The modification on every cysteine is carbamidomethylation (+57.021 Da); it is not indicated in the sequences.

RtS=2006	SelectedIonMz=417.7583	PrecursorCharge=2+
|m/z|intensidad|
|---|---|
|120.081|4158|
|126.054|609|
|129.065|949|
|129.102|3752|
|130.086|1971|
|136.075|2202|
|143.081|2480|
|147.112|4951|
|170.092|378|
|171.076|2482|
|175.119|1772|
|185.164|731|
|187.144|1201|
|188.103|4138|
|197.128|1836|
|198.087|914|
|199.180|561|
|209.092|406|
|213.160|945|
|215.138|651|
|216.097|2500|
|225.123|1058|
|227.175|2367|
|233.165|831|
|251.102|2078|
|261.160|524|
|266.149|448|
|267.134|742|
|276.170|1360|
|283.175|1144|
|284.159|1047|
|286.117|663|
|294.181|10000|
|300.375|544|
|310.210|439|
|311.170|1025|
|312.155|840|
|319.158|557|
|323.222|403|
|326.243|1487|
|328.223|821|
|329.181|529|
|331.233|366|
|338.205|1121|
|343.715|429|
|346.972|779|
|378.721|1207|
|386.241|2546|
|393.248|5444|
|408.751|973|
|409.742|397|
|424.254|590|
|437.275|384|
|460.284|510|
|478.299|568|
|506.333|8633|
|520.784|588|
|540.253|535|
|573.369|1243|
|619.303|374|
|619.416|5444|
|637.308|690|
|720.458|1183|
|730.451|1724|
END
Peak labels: 294.181 [y2] | 506.333 [y4] | 393.248 [y3] | 619.416 [y5] | 147.112 [y1] | 120.081 [immonium F] | 188.103 [a2] | 129.102 [y1-H2O] | 216.097 [b2] | 227.175 [int(LL)] | 130.086 [y1-NH3] | 197.128 [int(TL-H2O)] | 326.243 [int(LLV)] | 276.170 [y2-H2O] | 187.144 [int(TL-CO)] | 720.458 [y6] | 311.170 [b3-H2O] | 408.751 [precursor-H2O++] | 213.160 [int(LV)] | 198.087 [b2-H2O] | 312.155 [b3-NH3] | 328.223 [int(TLL)] | 185.164 [int(LV-CO)] | 215.138 [int(TL)] | 424.254 [b4-H2O] | 199.180 [int(LL-CO)] | 329.181 [b3] | 310.210 [y5++]
Shortlist: {"NTLLVFK": "confident, 99%"}
Calculated monoisotopic mass: 833.5011 Da; Precursor error: +1.1 ppm; Share of listed intensity explained: 67%; Stretches of unproven order: none

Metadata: The biological material was derived from Arabidopsis thaliana. Conditions of this sample: strain: Col-0; genotype: wild type; material: thylakoid grana fraction. The digest was prepared with trypsin. Which instrument and fragmentation? Q Exactive and HCD.